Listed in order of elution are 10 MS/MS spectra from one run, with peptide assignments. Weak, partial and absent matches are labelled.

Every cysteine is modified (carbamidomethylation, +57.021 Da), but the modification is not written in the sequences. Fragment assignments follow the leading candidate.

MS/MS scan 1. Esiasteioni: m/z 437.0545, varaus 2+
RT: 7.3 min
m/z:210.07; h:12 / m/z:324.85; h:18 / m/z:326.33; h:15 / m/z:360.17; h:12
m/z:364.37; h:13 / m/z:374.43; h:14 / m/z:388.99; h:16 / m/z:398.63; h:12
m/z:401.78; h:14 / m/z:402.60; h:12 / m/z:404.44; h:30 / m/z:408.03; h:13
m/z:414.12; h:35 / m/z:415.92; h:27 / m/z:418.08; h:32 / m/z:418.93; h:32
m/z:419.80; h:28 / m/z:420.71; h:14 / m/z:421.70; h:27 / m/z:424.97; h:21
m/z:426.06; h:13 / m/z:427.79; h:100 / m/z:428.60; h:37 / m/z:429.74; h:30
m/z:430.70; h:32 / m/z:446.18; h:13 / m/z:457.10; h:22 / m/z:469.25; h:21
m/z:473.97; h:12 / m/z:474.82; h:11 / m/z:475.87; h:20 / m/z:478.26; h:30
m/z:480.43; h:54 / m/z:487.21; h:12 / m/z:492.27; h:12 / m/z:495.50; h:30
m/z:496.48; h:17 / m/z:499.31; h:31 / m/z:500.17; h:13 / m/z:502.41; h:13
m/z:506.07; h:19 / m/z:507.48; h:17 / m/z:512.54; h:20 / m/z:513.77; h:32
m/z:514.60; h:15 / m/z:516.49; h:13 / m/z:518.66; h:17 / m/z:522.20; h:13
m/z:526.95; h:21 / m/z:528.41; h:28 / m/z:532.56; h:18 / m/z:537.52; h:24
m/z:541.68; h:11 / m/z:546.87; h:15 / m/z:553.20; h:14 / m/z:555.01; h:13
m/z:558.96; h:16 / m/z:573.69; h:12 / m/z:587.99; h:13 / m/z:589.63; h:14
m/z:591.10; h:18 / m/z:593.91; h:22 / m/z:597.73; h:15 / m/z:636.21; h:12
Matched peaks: no ion series assigned
Putative IDs: none found

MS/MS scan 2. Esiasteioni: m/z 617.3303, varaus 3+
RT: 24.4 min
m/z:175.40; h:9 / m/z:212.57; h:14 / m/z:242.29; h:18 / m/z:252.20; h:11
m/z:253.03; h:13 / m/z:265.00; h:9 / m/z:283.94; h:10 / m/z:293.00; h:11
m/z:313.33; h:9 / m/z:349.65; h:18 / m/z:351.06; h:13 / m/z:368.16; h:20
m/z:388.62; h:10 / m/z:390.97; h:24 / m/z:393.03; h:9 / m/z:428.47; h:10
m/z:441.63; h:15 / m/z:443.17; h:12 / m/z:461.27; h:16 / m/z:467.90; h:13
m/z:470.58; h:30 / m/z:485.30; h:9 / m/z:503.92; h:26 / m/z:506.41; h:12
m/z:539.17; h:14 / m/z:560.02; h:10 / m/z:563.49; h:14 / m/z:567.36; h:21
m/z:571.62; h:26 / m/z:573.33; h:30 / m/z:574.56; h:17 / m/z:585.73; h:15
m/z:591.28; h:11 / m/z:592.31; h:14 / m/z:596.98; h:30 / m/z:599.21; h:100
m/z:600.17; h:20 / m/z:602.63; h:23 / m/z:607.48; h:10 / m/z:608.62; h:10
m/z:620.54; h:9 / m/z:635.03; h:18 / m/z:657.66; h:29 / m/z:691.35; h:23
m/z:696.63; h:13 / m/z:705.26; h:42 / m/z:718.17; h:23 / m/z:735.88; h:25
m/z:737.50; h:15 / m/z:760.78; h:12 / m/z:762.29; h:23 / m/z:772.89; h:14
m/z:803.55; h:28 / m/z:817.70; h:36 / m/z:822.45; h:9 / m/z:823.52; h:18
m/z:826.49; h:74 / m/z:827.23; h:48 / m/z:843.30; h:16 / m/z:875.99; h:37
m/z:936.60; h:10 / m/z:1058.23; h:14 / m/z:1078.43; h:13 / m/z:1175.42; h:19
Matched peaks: no ion series assigned
Putative IDs: unidentified

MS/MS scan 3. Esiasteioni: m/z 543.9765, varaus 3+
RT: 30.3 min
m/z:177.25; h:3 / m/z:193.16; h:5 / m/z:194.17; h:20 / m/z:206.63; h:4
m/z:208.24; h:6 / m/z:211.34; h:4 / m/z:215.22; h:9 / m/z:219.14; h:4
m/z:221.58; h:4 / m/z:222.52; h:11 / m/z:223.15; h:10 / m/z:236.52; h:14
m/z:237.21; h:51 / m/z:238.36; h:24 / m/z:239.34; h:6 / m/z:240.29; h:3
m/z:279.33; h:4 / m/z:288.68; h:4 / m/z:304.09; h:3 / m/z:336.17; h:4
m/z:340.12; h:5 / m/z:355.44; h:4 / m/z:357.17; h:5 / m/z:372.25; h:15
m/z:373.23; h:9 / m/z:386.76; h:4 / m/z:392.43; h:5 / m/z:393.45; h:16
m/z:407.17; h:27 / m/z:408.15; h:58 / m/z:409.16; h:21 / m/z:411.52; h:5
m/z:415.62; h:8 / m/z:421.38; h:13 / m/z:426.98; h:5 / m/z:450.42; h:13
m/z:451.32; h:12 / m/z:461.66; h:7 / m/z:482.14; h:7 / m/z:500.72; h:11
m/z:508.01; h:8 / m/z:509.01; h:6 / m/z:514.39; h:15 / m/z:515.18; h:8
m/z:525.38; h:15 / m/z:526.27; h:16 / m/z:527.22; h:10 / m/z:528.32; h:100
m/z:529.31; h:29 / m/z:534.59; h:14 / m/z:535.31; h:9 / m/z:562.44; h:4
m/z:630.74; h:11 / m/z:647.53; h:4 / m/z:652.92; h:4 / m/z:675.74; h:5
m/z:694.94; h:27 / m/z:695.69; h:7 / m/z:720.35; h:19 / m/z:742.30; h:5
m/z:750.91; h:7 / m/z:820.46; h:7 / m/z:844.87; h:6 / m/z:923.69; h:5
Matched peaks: no ion series assigned
Putative IDs: no peptide assigned

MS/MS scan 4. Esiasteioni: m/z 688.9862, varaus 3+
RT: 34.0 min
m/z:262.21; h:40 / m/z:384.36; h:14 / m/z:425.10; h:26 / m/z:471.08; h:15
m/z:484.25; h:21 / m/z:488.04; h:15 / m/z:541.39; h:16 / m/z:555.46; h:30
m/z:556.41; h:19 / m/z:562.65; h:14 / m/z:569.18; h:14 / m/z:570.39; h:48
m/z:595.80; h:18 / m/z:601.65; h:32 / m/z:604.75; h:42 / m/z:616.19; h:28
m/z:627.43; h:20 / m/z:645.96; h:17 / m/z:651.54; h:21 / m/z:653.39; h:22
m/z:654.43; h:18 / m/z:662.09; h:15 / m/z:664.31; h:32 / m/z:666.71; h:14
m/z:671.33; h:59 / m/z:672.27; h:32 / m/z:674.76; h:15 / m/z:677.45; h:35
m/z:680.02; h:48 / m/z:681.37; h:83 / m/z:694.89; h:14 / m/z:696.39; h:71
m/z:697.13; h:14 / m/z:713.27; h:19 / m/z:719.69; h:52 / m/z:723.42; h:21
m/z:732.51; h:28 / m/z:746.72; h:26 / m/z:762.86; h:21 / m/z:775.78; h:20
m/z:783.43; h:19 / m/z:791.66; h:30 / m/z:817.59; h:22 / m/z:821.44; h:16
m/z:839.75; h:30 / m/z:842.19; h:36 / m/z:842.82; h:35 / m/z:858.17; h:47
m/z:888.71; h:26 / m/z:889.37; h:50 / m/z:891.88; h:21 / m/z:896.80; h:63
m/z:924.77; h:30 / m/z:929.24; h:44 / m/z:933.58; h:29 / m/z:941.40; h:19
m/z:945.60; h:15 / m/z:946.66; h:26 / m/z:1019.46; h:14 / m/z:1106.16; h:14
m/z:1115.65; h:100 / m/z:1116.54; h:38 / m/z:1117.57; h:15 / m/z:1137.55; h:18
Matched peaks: no ion series assigned
Putative IDs: no reliable match

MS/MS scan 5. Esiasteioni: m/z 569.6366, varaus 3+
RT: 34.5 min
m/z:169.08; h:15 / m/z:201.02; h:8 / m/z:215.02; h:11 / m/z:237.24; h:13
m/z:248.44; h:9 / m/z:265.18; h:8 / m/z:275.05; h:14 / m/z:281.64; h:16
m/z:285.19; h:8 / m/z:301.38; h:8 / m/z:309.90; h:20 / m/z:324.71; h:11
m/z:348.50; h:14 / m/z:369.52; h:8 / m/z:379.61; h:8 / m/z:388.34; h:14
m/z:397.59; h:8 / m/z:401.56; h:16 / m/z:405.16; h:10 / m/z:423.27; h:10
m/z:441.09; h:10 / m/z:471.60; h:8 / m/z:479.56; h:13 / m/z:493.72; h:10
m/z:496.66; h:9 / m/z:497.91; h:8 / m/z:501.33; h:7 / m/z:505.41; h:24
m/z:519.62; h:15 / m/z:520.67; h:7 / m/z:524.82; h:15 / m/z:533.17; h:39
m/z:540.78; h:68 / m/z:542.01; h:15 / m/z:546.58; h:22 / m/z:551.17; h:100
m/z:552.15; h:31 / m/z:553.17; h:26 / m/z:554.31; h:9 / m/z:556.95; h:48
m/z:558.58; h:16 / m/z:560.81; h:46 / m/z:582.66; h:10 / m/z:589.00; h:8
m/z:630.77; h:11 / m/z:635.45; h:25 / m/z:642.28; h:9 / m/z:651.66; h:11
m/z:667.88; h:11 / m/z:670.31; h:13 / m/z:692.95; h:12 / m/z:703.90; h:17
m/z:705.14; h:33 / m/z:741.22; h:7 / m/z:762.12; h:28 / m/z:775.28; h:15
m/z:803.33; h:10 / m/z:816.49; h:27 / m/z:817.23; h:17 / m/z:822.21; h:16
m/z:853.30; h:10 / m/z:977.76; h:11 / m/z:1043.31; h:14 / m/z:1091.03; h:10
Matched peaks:
853.30  y7
670.31  y11 2+
705.14  y12 2+ +A
762.12  y13 2+ +I
540.78  y14 3+ +P
741.22  b7
556.95  b10 2+ +IEE
301.38  y3-H2O
Putative IDs:
- SPIADKEIEEYLATK - tentative, 40%

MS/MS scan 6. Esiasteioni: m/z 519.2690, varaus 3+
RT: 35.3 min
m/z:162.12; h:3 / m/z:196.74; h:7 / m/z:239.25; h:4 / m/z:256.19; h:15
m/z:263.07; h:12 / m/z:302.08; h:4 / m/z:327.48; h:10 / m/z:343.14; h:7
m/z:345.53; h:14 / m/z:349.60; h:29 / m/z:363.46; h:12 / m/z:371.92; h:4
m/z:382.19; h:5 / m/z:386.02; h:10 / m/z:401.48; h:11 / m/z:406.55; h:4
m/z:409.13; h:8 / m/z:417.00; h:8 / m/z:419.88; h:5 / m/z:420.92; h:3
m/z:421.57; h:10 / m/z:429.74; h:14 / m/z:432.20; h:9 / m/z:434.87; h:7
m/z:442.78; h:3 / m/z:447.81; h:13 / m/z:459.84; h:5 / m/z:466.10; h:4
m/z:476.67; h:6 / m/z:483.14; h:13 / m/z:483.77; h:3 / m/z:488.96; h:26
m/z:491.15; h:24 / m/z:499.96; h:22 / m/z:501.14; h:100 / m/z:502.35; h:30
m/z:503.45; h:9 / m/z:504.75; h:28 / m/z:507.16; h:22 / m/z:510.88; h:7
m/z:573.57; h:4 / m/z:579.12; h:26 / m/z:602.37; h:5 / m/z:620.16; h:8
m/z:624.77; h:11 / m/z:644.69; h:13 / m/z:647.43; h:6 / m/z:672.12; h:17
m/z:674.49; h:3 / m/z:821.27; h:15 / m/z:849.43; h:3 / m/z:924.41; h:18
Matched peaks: no ion series assigned
Putative IDs: no reliable match

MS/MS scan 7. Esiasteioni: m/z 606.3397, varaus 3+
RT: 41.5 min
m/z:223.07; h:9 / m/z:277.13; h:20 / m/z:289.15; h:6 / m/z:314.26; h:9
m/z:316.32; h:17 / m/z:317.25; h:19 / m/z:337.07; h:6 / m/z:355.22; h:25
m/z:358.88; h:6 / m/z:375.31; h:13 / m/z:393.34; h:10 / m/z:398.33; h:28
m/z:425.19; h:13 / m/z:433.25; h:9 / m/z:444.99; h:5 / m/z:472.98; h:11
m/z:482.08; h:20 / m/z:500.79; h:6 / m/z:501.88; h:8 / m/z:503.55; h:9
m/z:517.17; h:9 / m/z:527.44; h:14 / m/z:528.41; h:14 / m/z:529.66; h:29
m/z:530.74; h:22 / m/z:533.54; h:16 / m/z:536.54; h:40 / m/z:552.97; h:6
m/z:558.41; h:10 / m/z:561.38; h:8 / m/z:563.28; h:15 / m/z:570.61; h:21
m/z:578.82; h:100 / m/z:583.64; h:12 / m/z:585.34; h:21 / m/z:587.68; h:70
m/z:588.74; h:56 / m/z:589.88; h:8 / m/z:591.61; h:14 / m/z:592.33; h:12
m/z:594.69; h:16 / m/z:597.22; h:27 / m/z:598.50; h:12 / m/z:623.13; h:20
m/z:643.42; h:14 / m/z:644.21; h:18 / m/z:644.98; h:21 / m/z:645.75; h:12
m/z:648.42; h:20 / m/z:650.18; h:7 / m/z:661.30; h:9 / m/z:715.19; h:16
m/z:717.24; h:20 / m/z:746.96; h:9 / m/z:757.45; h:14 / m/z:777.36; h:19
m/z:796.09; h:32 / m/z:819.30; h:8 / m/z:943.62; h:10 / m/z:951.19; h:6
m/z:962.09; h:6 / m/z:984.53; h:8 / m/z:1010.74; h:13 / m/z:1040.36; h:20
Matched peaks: no ion series assigned
Putative IDs: not identified

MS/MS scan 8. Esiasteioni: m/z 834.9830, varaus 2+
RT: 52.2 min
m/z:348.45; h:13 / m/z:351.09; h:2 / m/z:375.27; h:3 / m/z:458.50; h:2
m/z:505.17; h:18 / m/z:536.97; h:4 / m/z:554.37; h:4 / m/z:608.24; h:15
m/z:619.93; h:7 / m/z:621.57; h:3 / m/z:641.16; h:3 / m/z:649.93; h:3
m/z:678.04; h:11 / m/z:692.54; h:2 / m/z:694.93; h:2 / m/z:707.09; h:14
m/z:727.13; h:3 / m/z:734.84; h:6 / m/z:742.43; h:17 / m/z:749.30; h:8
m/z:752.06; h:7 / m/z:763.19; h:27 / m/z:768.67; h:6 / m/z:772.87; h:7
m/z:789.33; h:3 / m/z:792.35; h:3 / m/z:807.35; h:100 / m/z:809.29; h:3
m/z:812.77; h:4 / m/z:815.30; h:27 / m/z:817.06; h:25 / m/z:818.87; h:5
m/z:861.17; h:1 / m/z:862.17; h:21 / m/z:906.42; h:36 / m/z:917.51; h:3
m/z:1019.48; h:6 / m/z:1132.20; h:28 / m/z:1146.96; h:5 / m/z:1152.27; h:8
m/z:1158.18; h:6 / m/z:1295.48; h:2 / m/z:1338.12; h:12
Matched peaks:
807.35  y7
906.42  y8 +V
1019.48  y9 +L
1132.20  y10 +L
707.09  y13 2+ +PAL
763.19  b8
862.17  b9 +V
789.33  y7-H2O
Putative IDs:
- ALAPALLLVPGM(+15.99)SLMR - tentative, 55%
- ALAPALLLVPGMSLM(+15.99)R - doubtful, 35%
Taxon: Trichococcus patagoniensis

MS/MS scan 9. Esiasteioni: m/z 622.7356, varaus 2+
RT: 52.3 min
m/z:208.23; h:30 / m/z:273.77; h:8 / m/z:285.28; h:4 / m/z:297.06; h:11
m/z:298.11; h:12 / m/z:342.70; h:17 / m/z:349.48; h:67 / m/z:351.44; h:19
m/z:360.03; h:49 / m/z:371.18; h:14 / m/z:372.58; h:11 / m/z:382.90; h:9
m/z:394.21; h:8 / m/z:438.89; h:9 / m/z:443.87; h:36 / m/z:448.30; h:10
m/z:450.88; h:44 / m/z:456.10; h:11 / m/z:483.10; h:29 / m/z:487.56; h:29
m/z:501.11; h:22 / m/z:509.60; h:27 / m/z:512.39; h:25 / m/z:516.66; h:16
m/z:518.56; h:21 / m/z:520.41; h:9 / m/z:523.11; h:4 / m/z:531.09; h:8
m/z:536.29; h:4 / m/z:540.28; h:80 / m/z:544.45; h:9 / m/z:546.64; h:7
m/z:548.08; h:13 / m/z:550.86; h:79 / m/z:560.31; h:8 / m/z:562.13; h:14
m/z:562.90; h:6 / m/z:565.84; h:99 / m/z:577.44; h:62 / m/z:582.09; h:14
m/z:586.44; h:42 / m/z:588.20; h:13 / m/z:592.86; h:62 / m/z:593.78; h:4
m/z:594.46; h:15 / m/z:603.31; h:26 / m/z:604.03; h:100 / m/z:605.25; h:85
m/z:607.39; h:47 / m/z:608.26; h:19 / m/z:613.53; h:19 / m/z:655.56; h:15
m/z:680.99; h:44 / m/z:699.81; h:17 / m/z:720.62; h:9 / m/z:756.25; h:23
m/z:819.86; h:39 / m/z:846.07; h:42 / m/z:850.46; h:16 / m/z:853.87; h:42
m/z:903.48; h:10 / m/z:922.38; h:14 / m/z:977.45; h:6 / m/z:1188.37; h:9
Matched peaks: no ion series assigned
Putative IDs: no reliable match

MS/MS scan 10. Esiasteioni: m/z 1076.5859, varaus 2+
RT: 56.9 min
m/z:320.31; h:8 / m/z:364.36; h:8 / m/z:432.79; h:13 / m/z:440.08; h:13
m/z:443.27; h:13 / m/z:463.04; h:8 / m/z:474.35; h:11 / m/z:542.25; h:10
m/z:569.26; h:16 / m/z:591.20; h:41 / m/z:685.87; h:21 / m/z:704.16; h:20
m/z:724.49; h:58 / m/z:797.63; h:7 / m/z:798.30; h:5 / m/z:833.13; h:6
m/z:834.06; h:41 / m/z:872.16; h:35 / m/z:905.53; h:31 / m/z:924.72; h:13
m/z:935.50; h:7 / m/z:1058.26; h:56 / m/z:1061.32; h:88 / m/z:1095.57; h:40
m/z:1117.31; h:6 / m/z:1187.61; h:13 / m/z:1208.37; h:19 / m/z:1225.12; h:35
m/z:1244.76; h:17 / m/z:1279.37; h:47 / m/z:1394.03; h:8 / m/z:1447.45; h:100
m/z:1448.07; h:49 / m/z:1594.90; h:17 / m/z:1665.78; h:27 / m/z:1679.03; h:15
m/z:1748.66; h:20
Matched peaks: no ion series assigned
Putative IDs: unassigned

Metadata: Sampled organism(s): Trichococcus patagoniensis. The study examines cold adaptation in the psychrotolerant bacterium Trichococcus patagoniensis, which grows best at 30 °C but can grow below 0 °C and produces exopolysaccharide in the cold. Proteomes of cells grown at 0 °C and 30 °C were compared in quadruplicate cultures. Each sample was split into 4 gel slices, and the exopolysaccharide was characterised. Conditions of this sample: strain: DSM 18806T; material: cells; treatment: growth at 30 °C; extract: French press lysate, in-gel tryptic digest; fraction: gel slice b. The peptides come from proteins digested with trypsin. Peptides were fragmented with CID and the spectra were recorded on LTQ Orbitrap. MS2 resolution: low (0.5 m/z tolerance).